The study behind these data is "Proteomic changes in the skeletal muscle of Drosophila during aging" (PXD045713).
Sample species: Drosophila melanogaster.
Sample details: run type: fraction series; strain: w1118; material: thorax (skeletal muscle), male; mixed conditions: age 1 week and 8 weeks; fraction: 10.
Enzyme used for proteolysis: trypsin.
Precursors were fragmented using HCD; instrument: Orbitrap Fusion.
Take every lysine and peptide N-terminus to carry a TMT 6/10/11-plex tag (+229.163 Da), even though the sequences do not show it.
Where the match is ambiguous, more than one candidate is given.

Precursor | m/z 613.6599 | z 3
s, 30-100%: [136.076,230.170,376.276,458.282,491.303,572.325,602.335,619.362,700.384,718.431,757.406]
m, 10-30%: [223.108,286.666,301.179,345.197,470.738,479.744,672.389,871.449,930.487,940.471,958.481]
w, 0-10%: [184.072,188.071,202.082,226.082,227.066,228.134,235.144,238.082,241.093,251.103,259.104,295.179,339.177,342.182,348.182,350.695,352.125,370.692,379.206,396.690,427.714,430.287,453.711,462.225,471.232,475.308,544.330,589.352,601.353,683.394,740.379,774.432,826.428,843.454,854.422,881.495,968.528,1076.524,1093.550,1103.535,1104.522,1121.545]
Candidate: DLNQGNSYVQDK (0.99)
Theoretical neutral mass: 1837.9576 Da | Precursor mass error: +0.2 ppm | Intensity explained: 83% | Backbone bonds with an ion: 11 of 11 | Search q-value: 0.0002 | Neutral mass: 1837.958 Da | Residues the ladder does not order: none
Peak identities: y3 at 619.362, y1 at 376.276, y2 at 491.303, b3 at 572.325, imm(Y) at 136.076, y4 at 718.431, b2 at 458.282, b4 at 700.384, b5 at 757.406, whole tag at 230.170, y3-NH3 at 602.335, b7-H2O at 940.471, b7 at 958.481, b6 at 871.449, b1 at 345.197, y3-H2O++ at 301.179, int SY-CO at 223.108, a7 at 930.487, a4 at 672.389, a2 at 430.287, y5 at 881.495, y3-H2O at 601.353, b5-NH3 at 740.379, b8 at 1121.545, a8 at 1093.550, a3 at 544.330, int NS at 202.082, a6 at 843.454, int GNS-H2O at 241.093, int SY at 251.103, y6 at 968.528, int NS-H2O at 184.072, b6-NH3 at 854.422, int GNS at 259.104, int LN at 228.134, b8-NH3 at 1104.522, b8-H2O at 1103.535